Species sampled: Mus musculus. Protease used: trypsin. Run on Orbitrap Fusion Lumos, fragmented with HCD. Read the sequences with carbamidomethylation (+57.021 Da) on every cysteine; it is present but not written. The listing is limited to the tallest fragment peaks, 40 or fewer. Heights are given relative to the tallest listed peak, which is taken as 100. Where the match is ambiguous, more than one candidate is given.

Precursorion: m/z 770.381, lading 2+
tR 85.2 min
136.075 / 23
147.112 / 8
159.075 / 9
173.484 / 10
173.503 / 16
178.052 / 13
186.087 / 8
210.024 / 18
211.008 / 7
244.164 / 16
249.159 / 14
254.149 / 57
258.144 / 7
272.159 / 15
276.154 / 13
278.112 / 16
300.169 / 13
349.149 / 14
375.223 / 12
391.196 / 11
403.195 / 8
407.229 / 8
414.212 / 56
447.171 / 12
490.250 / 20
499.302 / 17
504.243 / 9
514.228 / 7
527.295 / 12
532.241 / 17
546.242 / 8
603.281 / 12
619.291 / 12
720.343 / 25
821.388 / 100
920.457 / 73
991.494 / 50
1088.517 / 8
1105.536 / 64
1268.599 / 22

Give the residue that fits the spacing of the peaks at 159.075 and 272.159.
Here the gap is 113.084, a match for leucine or isoleucine (L/I) with its residue mass of 113.084.

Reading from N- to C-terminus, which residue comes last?
Lysine, symbol K.

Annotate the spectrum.
imm. Y (136.075) | y1 (147.112) | b2 (159.075) | internal NA (186.087) | a3 (244.164) | b3-H2O (254.149) | y2-H2O (258.144) | b3 (272.159) | y2 (276.154) | internal YN (278.112) | internal YNA (349.149) | y3 (375.223) | internal LYN (391.196) | internal TTED (447.171) | y4 (490.250) | b5-NH3 (532.241) | b6-NH3 (603.281) | y5 (619.291) | y6 (720.343) | y7 (821.388) | y8 (920.457) | y9 (991.494) | y10-NH3 (1088.517) | y10 (1105.536) | y11 (1268.599)

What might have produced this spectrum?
{"ASLYNAVTTEDVEK": 0.99}

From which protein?
Phosphoserine aminotransferase (Psat1, Q99K85), residues 343 to 356.